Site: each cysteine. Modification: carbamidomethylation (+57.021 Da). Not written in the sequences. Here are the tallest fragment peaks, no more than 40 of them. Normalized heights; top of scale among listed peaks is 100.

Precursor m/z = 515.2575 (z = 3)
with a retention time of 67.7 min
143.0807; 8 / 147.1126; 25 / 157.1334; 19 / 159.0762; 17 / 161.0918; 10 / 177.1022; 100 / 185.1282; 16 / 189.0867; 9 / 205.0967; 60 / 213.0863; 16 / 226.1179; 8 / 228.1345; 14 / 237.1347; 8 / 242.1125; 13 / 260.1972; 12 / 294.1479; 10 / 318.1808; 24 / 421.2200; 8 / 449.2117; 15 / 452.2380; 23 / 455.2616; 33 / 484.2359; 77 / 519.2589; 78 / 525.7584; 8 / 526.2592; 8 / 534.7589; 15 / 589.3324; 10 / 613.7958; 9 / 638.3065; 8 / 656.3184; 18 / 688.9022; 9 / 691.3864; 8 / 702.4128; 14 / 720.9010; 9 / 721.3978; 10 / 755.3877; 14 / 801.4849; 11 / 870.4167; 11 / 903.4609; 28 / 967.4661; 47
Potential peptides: {"GFLASTPDVHPQM(+15.99)K": 0.99}
Modified residues: oxidation on M13
Monoisotopic mass: 1542.7501 Da
Error: +0.4 ppm
Intensity explained: 85%
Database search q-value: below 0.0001
Protein's organism: Bdellovibrio bacteriovorus
Residues the ladder does not order: G1-F2, A4-S5, P11-Q12
Labelled peaks: y1 = 147.1126, y2 = 294.1479, y4 = 519.2589, y5 = 656.3184, y6 = 755.3877, y7 = 870.4167, y8 = 967.4661, y8 2+ = 484.2359, y9 2+ = 534.7589, y11 2+ = 613.7958, b2 = 205.0967, b3 = 318.1808, y4-CH4SO = 455.2616, y6-CH4SO = 691.3864, y8-CH4SO = 903.4609, y8-CH4SO 2+ = 452.2380, y9-H2O 2+ = 525.7584, a2 = 177.1022, internal LA-CO = 157.1334, internal AS = 159.0762, internal ST-CO = 161.0918, internal LA = 185.1282, internal ST = 189.0867, internal PD = 213.0863, internal PQ = 226.1179, internal VH = 237.1347, internal PDVH = 449.2117, y9-H2O 2+ iso1 = 526.2592

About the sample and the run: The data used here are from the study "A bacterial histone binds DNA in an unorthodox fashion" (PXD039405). Peptides were generated by digestion with trypsin. Spectra were acquired by HCD fragmentation.